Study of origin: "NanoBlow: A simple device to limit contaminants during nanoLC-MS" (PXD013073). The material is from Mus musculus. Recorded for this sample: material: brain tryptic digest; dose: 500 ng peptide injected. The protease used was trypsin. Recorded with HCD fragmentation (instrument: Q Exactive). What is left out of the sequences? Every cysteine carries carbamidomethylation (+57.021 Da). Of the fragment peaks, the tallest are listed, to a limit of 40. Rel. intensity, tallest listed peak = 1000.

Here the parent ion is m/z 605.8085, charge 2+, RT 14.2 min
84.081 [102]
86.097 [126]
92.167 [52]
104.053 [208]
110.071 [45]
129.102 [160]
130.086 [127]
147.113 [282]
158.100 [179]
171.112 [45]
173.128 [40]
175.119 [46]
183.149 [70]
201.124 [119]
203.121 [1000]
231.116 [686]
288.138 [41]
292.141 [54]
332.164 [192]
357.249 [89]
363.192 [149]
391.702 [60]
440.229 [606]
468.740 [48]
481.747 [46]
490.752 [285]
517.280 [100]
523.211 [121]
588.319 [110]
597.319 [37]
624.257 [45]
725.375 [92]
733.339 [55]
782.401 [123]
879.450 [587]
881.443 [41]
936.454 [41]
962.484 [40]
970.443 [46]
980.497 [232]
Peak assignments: 147.113 = y1, 357.249 = y3, 517.280 = y4, 588.319 = y5, 725.375 = y6, 363.192 = y6++, 782.401 = y7, 391.702 = y7++, 879.450 = y8, 440.229 = y8++, 980.497 = y9, 490.752 = y9++, 231.116 = b2, 332.164 = b3, 129.102 = y1-H2O, 130.086 = y1-NH3, 962.484 = y9-H2O, 481.747 = y9-H2O++, 203.121 = a2, 173.128 = internal VT-CO, 201.124 = internal VT, 292.141 = internal PGH, 523.211 = internal PGHAC, 84.081 = imm. K-NH3, 86.097 = imm. L/I, 104.053 = imm. M, 110.071 = imm. H
Top hit: MVTPGHACPIK, probability 99%
Mods: only the fixed ones
Monoisotopic mass: 1209.5998 Da
Matched intensity: 89%
Bond coverage: 8 of 10
Source protein: Fructose-bisphosphate aldolase C (Aldoc, P05063)
Location: 233-243
Protein's organism: Mus musculus
Precursor neutral mass: 1209.602 Da
Specificity: one end was not made by the enzyme
Order taken from the database: M1-V2, P9-I10